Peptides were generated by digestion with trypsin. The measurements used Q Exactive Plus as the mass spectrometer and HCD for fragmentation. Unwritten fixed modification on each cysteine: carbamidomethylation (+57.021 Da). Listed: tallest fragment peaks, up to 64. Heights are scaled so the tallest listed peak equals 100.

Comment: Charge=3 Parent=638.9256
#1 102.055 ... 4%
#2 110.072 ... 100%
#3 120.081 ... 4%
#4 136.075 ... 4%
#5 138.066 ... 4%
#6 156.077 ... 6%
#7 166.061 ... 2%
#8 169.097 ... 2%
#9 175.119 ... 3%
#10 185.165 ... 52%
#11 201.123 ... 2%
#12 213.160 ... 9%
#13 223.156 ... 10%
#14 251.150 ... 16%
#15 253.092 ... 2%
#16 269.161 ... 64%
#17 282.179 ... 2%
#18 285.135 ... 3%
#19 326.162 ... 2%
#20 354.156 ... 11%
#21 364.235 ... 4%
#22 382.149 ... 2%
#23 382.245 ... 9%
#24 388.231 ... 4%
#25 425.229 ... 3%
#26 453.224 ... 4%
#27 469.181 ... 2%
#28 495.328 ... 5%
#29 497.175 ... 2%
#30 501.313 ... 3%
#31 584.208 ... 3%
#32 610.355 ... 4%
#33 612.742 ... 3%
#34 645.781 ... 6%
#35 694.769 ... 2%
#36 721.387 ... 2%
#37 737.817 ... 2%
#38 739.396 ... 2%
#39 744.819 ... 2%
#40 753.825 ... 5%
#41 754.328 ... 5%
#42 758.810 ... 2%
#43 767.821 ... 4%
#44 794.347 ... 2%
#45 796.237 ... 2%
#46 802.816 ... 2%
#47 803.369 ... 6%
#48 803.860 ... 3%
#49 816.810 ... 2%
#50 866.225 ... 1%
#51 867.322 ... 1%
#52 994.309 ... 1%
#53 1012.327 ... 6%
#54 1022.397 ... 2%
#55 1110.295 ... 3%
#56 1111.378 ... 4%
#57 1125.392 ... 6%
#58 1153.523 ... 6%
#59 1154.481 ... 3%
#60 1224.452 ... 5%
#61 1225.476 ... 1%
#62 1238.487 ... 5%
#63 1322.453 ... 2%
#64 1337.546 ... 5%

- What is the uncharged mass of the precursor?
  The calculation (m/z − 1.00728) × 3 returns 1913.755 Da.

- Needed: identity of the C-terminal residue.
  L/I, leucine or isoleucine.

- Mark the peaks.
  * 102.055 = E immonium
* 110.072 = H immonium
* 120.081 = F immonium
* 185.165 = a2+
* 213.160 = b2+
* 251.150 = y2-H2O+
* 253.092 = HD internal
* 269.161 = y2+
* 282.179 = b3-H3PO4+
* 285.135 = FH internal
* 364.235 = y3-H2O+
* 382.245 = y3+
* 495.328 = y4+
* 610.355 = y5+
* 645.781 = y11-H3PO4++
* 694.769 = y11++
* 721.387 = y6-H2O+
* 739.396 = y6+
* 802.816 = y13-H3PO4++
* 1322.453 = b11-H3PO4+

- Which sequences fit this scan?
  - LVS(ph)FHDDS(ph)DEDLLHI, 0.99

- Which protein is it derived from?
  Cation-independent mannose-6-phosphate receptor (IGF2R, P11717), residues 2477 to 2491.

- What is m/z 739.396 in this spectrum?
  For m/z 739.396, the assignment is y6+: the last 6 residues (EDLLHI), charge 1+.

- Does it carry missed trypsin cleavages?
  Missed sites: 0.

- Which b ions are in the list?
  b2.